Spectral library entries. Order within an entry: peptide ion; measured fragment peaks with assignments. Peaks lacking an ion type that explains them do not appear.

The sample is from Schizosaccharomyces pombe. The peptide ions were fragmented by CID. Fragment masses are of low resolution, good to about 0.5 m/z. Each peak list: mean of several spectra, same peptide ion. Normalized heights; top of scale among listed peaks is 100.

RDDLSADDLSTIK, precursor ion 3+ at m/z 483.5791
294.2 21 b5(2+)
361.2 41 y3
387.3 30 b3 or b7(2+)
396.4 27 y7(2+)
431.9 45 y8(2+)
444.9 43 b8(2+)
448.3 100 y4
449.3 24 y4 iso1
500.2 37 b4
501.5 46 b9(2+)
544.9 63 b10(2+)
561.5 34 y5
569.4 53 b5-H2O
587.4 76 b5
595.6 20 b11(2+)
652.0 32 b12(2+)
658.4 34 b6
676.5 39 y6
791.5 86 y7
888.4 33 b8
Probability correct: 99%

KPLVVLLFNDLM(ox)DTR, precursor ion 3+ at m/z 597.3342
276.3 42 y2
440.6 39 y7(2+)
514.4 55 y8(2+)
538.1 96 y4
570.9 100 y9(2+)
650.4 38 b6
651.3 44 y5
676.7 34 y11(2+)
758.1 45 b13(2+)
763.5 63 b7
766.3 45 y6
880.3 37 y7
910.7 38 b8
Probability correct: 99%

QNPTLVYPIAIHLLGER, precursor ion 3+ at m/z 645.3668
225.1 5 b2-H2O
361.2 9 y3
362.7 5 y6(2+)
474.4 12 y4
536.4 6 b5-H2O
537.3 18 b5-NH3
560.0 44 y10(2+)
564.9 29 y15(3+)
587.5 14 y5
632.6 20 y11-H2O(2+)
636.3 19 b6-NH3
665.6 11 b12-H2O(2+)
691.1 75 y12(2+)
722.1 11 b13-H2O(2+)
724.4 21 y6
725.5 7 y6 iso1
747.7 16 y13(2+)
778.5 12 b14-H2O(2+)
798.3 19 y14(2+) or b7-H2O
837.6 16 y7
846.7 100 y15(2+)
871.7 6 b16-H2O(2+)
908.5 16 y8
909.6 6 y8 iso1
1021.6 5 y9
1118.6 10 y10
1192.6 5 b11-H2O
Probability correct: 99%

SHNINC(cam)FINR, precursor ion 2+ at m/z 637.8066
207.1 7 b2-H2O
225.1 73 b2
289.3 13 y2
321.2 19 b3-H2O
339.2 29 b3
402.4 6 y3
424.2 7 a4
452.2 27 b4
549.4 15 y4
566.4 13 b5
594.3 14 y9(2+)
709.2 18 y5 or b6-NH3
806.3 8 y6-NH3
823.5 58 y6
824.5 26 y6 iso1
936.5 40 y7
1033.5 7 y8-NH3
1050.5 100 y8
1051.4 53 y8 iso1
Probability correct: 99%

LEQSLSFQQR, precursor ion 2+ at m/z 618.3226
303.3 7 y2
431.3 11 y3
497.4 13 y8(2+)
553.3 11 b5-H2O
571.2 30 b5
578.3 23 y4
609.2 46 precursor-H2O(2+)
658.5 9 b6
665.4 100 y5
666.4 22 y5 iso1
778.6 14 y6
865.4 25 y7
993.4 11 y8
Probability correct: 99%

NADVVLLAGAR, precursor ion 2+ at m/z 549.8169
303.2 69 y3
374.3 57 y4
400.2 31 b4
487.3 41 y5
499.2 31 b5
541.1 100 precursor-H2O(2+)
600.5 50 y6
612.3 16 b6
699.4 88 y7
700.5 14 y7 iso1
708.3 20 b7-NH3
725.5 29 b7
779.3 30 b8-NH3
796.4 60 b8
798.5 20 y8
853.5 17 b9
913.5 32 y9
924.6 13 b10
Probability correct: 99%